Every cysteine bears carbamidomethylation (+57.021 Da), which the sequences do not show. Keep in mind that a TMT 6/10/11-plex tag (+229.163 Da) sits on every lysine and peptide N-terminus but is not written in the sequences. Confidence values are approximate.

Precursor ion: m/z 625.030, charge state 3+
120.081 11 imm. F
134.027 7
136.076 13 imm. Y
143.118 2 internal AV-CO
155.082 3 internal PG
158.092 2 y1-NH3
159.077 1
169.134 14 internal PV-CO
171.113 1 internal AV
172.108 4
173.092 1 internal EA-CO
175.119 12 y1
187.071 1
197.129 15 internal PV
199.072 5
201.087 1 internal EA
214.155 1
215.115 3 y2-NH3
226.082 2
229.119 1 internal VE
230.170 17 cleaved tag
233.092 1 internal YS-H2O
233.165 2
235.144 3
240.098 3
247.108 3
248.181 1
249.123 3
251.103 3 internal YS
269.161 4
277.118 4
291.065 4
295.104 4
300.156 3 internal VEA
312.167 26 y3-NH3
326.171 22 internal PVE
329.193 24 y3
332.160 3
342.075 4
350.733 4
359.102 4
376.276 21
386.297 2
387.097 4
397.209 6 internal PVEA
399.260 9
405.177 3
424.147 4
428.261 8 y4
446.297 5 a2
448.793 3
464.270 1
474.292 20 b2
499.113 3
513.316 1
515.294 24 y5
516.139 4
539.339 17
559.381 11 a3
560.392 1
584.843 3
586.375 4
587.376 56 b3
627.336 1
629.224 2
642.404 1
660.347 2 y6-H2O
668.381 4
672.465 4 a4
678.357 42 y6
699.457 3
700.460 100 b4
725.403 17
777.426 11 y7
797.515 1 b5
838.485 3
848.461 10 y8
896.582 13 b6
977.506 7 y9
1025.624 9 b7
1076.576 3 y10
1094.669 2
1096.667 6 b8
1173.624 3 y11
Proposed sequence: PFLLPVEAVYSVPGR
How sure: very strong
Modified residues: only the fixed ones
Calculated mass: 1872.0712 Da
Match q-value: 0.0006
Source protein: Elongation factor Tu, mitochondrial (TUFM, P49411)
Protein positions: 260-274
Measured neutral mass: 1872.068 Da
Residues whose order the peaks leave open: P1-F2, P13-G14

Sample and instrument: The sample analysed here came from Homo sapiens. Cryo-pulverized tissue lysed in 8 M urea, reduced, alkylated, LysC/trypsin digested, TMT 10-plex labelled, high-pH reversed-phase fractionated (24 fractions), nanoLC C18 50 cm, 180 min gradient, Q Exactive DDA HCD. Experimental condition: material: lung tissue; clinical group: never-smoker lung adenocarcinoma without EGFR or ALK alteration; extract: tryptic peptides, high-pH reversed-phase fraction, global proteome; fraction: 14. The sample was digested using trypsin. Precursors were fragmented using HCD; instrument: Q Exactive.